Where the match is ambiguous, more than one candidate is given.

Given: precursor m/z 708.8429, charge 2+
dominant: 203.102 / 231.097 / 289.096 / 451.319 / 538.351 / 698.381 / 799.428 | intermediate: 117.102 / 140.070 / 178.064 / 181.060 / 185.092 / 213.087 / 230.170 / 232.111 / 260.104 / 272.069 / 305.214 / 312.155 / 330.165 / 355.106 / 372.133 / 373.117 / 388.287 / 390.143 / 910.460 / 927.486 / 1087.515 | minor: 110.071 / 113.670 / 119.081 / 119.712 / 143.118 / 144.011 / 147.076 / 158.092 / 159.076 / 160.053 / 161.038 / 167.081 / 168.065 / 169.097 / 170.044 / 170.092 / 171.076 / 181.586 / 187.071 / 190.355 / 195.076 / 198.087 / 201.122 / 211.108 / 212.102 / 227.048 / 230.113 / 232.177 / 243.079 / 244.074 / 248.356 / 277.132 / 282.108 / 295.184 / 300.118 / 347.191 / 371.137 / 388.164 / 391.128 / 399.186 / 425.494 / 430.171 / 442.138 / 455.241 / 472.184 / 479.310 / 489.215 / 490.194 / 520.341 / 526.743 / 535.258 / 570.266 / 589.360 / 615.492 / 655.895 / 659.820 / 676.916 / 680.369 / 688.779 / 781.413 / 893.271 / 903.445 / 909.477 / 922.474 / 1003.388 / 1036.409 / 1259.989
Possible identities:
* TEVC(+57.02)QTC(+57.02)SK(+304.21) | very strong, 99%
Molecular formula: C50[13C]7H98N14[15N]2O21S2
Precursor error: +0.2 ppm
Cleavages seen: 7 of 8
Measured neutral mass: 1415.671 Da
Order not fixed by the main ion series: T1-E2
Interpreted peaks:
203.102  a2
212.102  internal QT-H2O
213.087  b2-H2O
230.113  internal QT
231.097  b2
232.111  internal VC(+57.02)-CO
260.104  internal VC(+57.02)
289.096  internal C(+57.02)Q
305.214  whole tag
312.155  b3-H2O
330.165  b3
372.133  internal C(+57.02)QT-H2O
388.164  internal VC(+57.02)Q
390.143  internal C(+57.02)QT
451.319  y1
455.241  y5-H2O++
472.184  b4-H2O
490.194  b4
520.341  y2-H2O
535.258  y6-H2O++
538.351  y2
680.369  y3-H2O
698.381  y3
781.413  y4-H2O
799.428  y4
909.477  y5-H2O
910.460  y5-NH3
927.486  y5
1087.515  y6

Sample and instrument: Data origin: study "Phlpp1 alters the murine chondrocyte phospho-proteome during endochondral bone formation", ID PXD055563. The specimen is from Mus musculus. Conditions of this sample: material: chondrocytes; extract: total protein (unenriched); fraction: 11. Cleaved with trypsin. Mass spectrometer used: Orbitrap Fusion Lumos.